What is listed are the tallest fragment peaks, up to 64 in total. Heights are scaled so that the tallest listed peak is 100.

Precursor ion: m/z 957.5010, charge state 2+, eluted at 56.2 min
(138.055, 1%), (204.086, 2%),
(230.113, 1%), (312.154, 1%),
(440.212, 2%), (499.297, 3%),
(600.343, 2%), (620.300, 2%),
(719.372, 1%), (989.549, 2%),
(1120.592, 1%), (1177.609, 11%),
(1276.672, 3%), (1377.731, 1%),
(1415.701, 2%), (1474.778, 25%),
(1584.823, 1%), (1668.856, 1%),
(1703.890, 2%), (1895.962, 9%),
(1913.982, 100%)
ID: (pyro)-QVTQPTVGMNFKTPRGAV, probability 0.99
Mods: cyclisation to pyroglutamate on the N-terminus
Molecular formula: C84H136N24O25S
Share of listed intensity explained: 92%
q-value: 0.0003
Source protein: Small ribosomal subunit protein eS17 (RPS17, A5PK63)
Location: 118-135
Order not fixed by the main ion series: Q1-V2, N10-K12, P14-R15, G16-V18
Peak identities: 1913.982 (precursor), 1474.778 (y(14)), 1177.609 (y(11)), 1276.672 (y(12)), 499.297 (y(5)), 1415.701 (b(13)), 600.343 (y(6)), 989.549 (y(9)), 440.212 (b(4)), 1703.890 (y(16)), 620.300 (b(6)-H2O), 719.372 (b(7)-H2O), 1584.823 (y(15)-H2O), 1668.856 (b(15)), 1377.731 (y(13)), 1120.592 (y(10)), 312.154 (b(3))

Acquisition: Origin (species): Bos taurus. Enzyme: none (no digestion step).